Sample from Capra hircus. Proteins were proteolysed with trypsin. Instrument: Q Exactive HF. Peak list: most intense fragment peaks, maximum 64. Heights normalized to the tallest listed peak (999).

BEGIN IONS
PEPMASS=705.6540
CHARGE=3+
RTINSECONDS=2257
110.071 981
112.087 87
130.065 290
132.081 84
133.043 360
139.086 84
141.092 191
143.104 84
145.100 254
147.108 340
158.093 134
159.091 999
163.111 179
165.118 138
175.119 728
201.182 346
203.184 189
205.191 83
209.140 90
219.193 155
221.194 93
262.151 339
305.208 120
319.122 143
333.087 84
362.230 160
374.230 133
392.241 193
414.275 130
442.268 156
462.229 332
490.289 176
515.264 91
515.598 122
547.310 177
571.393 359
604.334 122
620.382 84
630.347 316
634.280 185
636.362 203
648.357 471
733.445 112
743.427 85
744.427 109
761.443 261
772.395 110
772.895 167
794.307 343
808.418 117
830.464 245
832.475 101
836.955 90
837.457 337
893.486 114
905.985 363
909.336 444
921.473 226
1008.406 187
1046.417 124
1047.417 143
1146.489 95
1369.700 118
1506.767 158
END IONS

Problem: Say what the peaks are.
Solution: y1 +R at 175.119 | y2 +S at 262.151 | y4 +AE at 462.229 | y6 +GD at 634.280 | y7 +C[+57.0215] at 794.307 | y8 +D at 909.336 | y9 +V at 1008.406 | b1 +[+304.2054]-G at 362.230 | b2 +Q at 490.289 | b3 +G at 547.310 | b4 +T at 648.357 | b5 +I at 761.443 | b6 +C[+57.0215] at 921.473 | y1-NH3 at 158.093 | b4-H2O at 630.347 | b5-H2O at 743.427 | b5-NH3 at 744.427 | a5 at 733.445 | int DC[+57.0215]G at 333.087 | immonium R-NH3 at 112.087 | immonium C(cam) at 133.043 | immonium W at 159.091

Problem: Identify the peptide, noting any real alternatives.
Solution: [+304.2054]-GQGTIC[+57.0215]WVDC[+57.0215]GDAESR
Certainty: 99%
Close rivals: none

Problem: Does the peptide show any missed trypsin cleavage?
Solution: None present.

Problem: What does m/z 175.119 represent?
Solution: The peak at m/z 175.119 is assigned to y1, which represents the last residue (R), charge 1+.

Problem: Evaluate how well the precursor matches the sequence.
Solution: Calc. m/z 705.6561, error -2.9 ppm.